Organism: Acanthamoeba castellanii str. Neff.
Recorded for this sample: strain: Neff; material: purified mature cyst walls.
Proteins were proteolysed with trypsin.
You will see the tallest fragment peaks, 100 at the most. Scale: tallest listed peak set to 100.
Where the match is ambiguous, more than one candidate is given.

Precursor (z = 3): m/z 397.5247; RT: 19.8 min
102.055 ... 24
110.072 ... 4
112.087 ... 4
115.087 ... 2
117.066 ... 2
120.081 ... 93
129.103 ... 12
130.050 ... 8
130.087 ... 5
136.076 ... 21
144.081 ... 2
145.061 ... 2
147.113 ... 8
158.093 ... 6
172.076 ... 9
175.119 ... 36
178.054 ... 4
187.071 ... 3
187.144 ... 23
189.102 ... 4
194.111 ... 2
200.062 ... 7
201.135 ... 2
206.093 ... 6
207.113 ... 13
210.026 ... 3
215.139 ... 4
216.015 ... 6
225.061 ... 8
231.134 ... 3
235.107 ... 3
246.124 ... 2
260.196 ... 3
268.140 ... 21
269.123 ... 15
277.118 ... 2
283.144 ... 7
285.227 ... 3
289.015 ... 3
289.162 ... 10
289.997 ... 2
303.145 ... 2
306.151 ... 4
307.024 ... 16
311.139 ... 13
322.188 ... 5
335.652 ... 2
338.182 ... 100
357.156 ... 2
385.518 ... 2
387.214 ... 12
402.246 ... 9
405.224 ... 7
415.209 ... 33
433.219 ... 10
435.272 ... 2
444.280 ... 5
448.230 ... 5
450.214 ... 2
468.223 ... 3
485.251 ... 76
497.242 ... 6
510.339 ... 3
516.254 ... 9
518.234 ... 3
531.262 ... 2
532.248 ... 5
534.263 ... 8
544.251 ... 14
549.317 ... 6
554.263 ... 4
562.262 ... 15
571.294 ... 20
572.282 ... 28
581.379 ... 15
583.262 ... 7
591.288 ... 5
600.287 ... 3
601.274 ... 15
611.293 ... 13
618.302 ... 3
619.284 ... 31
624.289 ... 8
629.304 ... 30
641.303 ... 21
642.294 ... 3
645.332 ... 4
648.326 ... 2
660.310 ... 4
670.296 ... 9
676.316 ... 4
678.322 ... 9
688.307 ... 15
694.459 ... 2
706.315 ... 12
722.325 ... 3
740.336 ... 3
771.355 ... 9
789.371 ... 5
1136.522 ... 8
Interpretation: ERFEGSFYR (near certain)
Modifications: none
Elemental formula: C54H75N15O16
Precursor error: +0.5 ppm
Bond coverage: 7 of 8
From protein: Hsp20/alpha crystallin superfamily protein (ACA1_390590, L8GQ10)
Location: 129-137
Neutral mass: 1189.552 Da
Residues whose order the peaks leave open: R2-F3
Explained peaks:
| m/z | ion |
|---|---|
| 175.119 | y1 |
| 338.182 | y2 |
| 485.251 | y3 |
| 572.282 | y4 |
| 629.304 | y5 |
| 531.262 | y8^2+ |
| 433.219 | b3 |
| 562.262 | b4 |
| 619.284 | b5 |
| 706.315 | b6 |
| 158.093 | y1-NH3 |
| 468.223 | y3-NH3 |
| 611.293 | y5-H2O |
| 306.151 | y5-H2O^2+ |
| 740.336 | y6-H2O |
| 268.140 | b2-H2O |
| 269.123 | b2-NH3 |
| 415.209 | b3-H2O |
| 544.251 | b4-H2O |
| 601.274 | b5-H2O |
| 688.307 | b6-H2O |
| 102.055 | a1 |
| 405.224 | a3 |
| 534.263 | a4 |
| 591.288 | a5 |
| 678.322 | a6 |
| 117.066 | int. GS-CO |
| 145.061 | int. GS |
| 187.071 | int. EG |
| 207.113 | int. SF-CO |
| 235.107 | int. SF |
| 277.118 | int. FE |
| 283.144 | int. FY-CO |
| 311.139 | int. FY |
| 112.087 | imm. R-NH3 |
| 120.081 | imm. F |
| 136.076 | imm. Y |